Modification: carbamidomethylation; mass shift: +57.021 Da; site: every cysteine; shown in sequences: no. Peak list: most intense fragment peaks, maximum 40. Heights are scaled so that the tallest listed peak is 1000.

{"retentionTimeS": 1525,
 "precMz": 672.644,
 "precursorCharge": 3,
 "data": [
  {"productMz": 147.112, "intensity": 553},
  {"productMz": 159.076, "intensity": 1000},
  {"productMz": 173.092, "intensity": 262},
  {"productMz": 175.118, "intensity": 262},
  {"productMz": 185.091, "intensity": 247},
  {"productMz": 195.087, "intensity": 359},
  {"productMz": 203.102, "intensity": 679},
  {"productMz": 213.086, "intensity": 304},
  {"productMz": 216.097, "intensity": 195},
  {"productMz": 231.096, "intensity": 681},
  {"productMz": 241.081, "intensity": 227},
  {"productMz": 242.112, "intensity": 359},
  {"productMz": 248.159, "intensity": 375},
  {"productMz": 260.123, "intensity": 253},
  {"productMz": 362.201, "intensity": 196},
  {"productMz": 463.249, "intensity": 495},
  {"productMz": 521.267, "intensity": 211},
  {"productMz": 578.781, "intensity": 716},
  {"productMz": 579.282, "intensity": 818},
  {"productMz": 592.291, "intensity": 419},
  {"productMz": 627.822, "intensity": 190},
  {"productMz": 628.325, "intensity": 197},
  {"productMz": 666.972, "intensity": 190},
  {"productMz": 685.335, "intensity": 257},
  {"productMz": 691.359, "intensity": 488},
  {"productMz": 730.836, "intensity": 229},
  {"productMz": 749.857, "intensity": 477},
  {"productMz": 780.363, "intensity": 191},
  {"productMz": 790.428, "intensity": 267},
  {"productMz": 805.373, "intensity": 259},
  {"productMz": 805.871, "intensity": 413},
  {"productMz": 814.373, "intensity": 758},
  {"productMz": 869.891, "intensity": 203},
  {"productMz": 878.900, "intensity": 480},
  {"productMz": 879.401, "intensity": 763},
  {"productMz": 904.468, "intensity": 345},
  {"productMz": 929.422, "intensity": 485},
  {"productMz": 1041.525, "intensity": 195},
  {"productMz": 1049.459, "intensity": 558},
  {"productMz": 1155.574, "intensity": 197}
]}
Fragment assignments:
147.112: y1
248.159: y2
362.201: y3
463.249: y4
592.291: y5
691.359: y6
790.428: y7
904.468: y8
1041.525: y9
521.267: y9++
1155.574: y10
627.822: y11++
685.335: y12++
749.857: y13++
814.373: y14++
878.900: y15++
929.422: y16++
159.076: b2
260.123: b3
173.092: y3-NH3++
805.373: y14-H2O++
805.871: y14-NH3++
869.891: y15-H2O++
242.112: b3-H2O
203.102: internal-TE-CO
213.086: internal-TE-H2O
216.097: internal-TN
231.096: internal-TE
628.325: y11++ M+1
879.401: y15++ M+1
ID: SATEEEDVNHNVVETNTK
Estimated probability: 0.99
Also possible: -
Modified residues: none | Formula: C81H130N24O36 | Bonds covered: 16 of 17 | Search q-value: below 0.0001 | Protein: M-phase phosphoprotein 6 (mphosph6, A0A671TJ16) | Species: Sparus aurata | Neutral mass: 2014.910 Da | Residues whose order the peaks leave open: S1-A2

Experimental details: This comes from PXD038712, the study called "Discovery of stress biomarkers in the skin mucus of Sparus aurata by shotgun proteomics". Taxon: Sparus aurata. The protein sample was treated with trypsin for digestion. The measurements were made on Q Exactive.